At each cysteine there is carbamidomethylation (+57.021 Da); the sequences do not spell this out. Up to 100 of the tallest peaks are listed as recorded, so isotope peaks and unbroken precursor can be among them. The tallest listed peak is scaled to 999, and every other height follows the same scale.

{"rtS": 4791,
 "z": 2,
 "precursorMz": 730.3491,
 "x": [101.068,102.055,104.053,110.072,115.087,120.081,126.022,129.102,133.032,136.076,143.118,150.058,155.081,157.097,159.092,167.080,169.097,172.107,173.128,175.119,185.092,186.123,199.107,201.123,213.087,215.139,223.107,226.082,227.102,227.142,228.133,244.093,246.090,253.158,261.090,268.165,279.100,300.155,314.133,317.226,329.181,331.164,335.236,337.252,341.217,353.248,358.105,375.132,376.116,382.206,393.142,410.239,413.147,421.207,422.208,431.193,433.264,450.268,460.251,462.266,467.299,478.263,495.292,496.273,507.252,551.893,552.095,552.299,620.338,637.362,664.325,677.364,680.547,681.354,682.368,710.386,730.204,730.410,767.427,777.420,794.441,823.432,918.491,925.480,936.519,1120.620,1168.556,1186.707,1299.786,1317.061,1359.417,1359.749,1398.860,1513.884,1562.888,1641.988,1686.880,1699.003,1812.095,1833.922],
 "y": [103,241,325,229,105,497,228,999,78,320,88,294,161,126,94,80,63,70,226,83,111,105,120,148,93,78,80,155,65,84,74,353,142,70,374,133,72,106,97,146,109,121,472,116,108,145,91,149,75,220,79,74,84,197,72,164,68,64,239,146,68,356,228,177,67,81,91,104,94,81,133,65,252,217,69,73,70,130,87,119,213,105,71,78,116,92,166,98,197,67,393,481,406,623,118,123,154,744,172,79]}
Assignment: AAPGLNLGEIMNEM
Assignment confidence: probable
Explained intensity: 14%
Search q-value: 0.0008
Protein: Keratin, type I cytoskeletal 20 (Krt20, Q9D312)
Location: 236-249
Order taken from the database: A1-L5, N6-L7, G8-E9
Fragment annotation:
150.058	y1
279.100	y2
393.142	y3
410.239	b5
637.362	b7
823.432	b9
936.519	b10
261.090	y2-H2O
375.132	y3-H2O
376.116	y3-NH3
507.252	b6-NH3
620.338	b7-NH3
677.364	b8-NH3
918.491	b10-H2O
115.087	a2
102.055	imm. E
104.053	imm. M

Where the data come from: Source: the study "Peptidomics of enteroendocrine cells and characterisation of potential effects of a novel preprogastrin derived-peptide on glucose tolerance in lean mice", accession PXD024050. Source species: Mus musculus. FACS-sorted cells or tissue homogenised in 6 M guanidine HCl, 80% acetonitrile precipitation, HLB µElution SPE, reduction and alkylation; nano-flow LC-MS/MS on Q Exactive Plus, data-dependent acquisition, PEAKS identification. The peptides were analyzed without enzymatic digestion.